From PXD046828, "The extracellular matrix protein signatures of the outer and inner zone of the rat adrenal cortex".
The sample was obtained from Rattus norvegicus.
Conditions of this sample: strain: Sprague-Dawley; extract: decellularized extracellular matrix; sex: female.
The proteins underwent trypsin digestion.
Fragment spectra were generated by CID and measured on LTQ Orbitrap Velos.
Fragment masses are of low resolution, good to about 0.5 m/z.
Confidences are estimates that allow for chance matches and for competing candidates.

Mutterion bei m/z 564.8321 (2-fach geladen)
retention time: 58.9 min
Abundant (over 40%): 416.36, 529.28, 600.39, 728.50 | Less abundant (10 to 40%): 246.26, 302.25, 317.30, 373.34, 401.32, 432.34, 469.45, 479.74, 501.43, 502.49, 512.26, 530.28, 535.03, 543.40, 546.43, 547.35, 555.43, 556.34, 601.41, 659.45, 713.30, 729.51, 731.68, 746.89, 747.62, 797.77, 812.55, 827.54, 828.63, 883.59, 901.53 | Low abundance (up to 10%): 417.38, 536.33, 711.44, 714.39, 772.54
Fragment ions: 246.26 [y2 +AR] | 317.30 [y3 +A] | 416.36 [y4 +V] | 728.50 [y7 +QAI] | 827.54 [y8 +V] | 302.25 [b3 +LGM] | 401.32 [b4 +V] | 812.55 [b8] | 883.59 [b9 +A] | 711.44 [y7-NH3] | 373.34 [a4] | 529.28 [y5 or b5] | 600.39 [y6 or b6] | 555.43 [prec-H2O++] | 417.38 [y4 iso1] | 729.51 [y7 iso1] | 828.63 [y8 iso1]
Proposed sequence: LGMVQAIVAAR
Confidence: 0.99
Could also be: none
Modified residues: none | Chemical formula: C49H89N15O13S | Precursor mass error: +1.0 ppm | Explained intensity: 60% | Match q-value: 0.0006 | Measured neutral mass: 1127.650 Da | Stretches of unproven order: L1-M3, Q5-I7, A10-R11